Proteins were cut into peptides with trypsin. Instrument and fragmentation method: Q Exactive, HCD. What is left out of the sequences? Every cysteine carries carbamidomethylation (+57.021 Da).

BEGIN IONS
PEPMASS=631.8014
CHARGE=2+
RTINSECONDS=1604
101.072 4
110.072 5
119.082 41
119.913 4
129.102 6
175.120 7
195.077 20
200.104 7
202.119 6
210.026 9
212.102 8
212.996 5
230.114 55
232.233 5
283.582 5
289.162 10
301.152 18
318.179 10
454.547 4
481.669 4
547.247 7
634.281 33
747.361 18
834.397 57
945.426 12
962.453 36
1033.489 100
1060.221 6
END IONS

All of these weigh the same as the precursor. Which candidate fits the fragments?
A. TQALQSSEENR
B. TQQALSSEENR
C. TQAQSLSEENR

Option C. The matched b and y ions number 8 for A, 7 for B and 10 for C.

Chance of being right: 0.99
Fragment ions:
  175.12 y(1)
  289.16 y(2)
  547.25 y(4)
  634.28 y(5)
  747.36 y(6)
  834.40 y(7)
  962.45 y(8)
  1033.49 y(9)
  230.11 b(2)
  301.15 b(3)
  945.43 y(8)-NH3
  212.10 b(2)-H2O
  202.12 a(2)
  200.10 internal QA
  101.07 immonium Q